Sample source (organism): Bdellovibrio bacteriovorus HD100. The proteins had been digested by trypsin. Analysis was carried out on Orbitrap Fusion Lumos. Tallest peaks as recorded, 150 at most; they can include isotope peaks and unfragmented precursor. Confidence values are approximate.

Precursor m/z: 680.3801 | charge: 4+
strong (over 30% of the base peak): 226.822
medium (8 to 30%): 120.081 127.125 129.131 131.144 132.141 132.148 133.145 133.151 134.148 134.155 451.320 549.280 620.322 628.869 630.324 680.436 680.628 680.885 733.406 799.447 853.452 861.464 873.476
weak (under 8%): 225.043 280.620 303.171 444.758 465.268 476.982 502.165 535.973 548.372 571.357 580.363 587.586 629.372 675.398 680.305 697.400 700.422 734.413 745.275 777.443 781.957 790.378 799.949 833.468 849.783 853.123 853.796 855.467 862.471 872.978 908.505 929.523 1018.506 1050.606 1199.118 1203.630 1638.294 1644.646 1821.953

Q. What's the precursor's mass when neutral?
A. With 1.00728 as the proton mass, (m/z − 1.00728) × 4 = 2717.491 Da.

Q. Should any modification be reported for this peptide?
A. Yes, the peptide is modified: a TMTpro tag on the N-terminus, a TMTpro tag on K12 and a TMTpro tag on K15.

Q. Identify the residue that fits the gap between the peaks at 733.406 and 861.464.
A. Gap of 128.058 observed, consistent with residue mass 128.059 for glutamine (Q).

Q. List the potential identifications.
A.
* [TMTpro]-EDALQLFGFHDK[TMTpro]EEK[TMTpro]: 99%

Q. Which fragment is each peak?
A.
imm F: 120.081
reporter ion: 127.125
reporter ion: 129.131
reporter ion: 131.144
reporter ion: 132.141
reporter ion: 132.148
reporter ion: 133.145
reporter ion: 133.151
reporter ion: 134.148
reporter ion: 134.155
y1: 451.320
y6^3: 465.268
b2: 549.280
y4^2: 571.357
y2: 580.363
b3: 620.322
y5^2: 628.869
y5^2 13C: 629.372
y6^2: 697.400
b4: 733.406
b4 13C: 734.413
y8^2: 799.447
y8^2 13C: 799.949
a5: 833.468
b5: 861.464
b5 13C: 862.471
y9^2: 872.978
y9^2 13C: 873.476
y10^2: 929.523

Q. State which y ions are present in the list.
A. y1, y2, y4, y5, y6, y8, y9 and y10.

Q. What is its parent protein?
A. Holliday junction branch migration complex subunit RuvA (ruvA, Q6MKB7), residues 56 to 70.

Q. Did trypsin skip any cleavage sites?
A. Yes, 1: after K12.

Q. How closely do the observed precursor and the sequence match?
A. Calc. m/z 680.3784, error +2.5 ppm.